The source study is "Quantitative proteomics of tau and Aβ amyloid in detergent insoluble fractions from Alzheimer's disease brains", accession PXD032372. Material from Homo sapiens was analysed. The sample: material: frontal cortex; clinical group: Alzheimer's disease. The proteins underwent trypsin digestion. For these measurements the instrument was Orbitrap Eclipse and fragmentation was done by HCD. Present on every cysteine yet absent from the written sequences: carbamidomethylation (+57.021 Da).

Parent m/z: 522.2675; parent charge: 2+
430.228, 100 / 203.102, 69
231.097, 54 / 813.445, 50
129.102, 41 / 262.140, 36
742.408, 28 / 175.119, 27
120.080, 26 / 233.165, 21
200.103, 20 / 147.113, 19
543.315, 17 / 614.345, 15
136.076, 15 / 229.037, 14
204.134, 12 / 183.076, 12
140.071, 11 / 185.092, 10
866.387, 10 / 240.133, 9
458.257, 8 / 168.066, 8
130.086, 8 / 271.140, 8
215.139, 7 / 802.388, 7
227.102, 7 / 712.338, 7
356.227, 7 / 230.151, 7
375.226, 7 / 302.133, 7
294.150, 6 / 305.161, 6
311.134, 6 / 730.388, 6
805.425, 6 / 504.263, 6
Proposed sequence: TEAGAALPEGK
Assignment confidence: 90%
Molecular formula: C44H74N12O17 | Calculated mass: 1042.5295 Da | Cleavages seen: 7 of 10 | Protein match: Regulating synaptic membrane exocytosis protein 1 (RIMS1, Q86UR5) | Residues: 398-408 | Order not shown by the fragments: T1-E2, G4-A5, P8-E9
Identified fragments: 129.102 y1-H2O | 130.086 y1-NH3 | 147.113 y1 | 200.103 internal AGA | 203.102 a2 | 204.134 y2 | 227.102 internal PE | 231.097 b2 | 271.140 internal AGAA | 302.133 b3 | 430.228 y4 | 543.315 y5 | 614.345 y6 | 742.408 y8 | 813.445 y9